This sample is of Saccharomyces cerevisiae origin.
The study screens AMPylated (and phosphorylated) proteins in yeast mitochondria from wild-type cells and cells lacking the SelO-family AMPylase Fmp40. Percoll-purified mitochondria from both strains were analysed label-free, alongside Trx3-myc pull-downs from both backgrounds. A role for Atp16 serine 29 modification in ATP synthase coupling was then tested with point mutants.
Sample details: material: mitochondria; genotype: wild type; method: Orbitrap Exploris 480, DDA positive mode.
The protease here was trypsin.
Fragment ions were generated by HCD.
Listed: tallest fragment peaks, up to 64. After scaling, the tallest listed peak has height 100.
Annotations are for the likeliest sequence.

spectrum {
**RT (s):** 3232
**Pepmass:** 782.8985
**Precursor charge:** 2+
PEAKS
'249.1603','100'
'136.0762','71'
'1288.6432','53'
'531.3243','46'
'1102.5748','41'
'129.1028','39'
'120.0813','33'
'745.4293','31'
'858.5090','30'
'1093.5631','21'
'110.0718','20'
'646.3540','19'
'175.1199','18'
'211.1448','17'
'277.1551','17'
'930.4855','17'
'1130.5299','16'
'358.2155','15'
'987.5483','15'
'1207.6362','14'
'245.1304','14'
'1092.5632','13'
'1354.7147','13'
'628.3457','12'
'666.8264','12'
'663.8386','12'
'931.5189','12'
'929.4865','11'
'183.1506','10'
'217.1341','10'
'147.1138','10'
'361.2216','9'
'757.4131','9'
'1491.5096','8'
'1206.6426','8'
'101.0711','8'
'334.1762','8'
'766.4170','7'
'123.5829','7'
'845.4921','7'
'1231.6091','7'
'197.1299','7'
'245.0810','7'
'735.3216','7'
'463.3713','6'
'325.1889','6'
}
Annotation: 175.1199 is y1; 361.2216 is y3; 531.3243 is y5; 646.3540 is y6; 745.4293 is y7; 858.5090 is y8; 987.5483 is y9; 1102.5748 is y10; 1231.6091 is y11; 1288.6432 is y12; 277.1551 is b2; 334.1762 is b3; 628.3457 is y6-18; 249.1603 is a2; 136.0762 is immonium Y
Ranking:
1. YIGEN[+0.9840]ELVDGISVR - 99%
Formula: C68H109N17O25
Calculated mass: 1563.7781 Da
Precursor error: +2.8 ppm
Intensity explained: 55%
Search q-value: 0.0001
Protein: MICOS subunit MIC26 (MIC26, P50087)
Taxon: Saccharomyces cerevisiae
Order not fixed by the main ion series: Y1-I2, G10-I11, S12-V13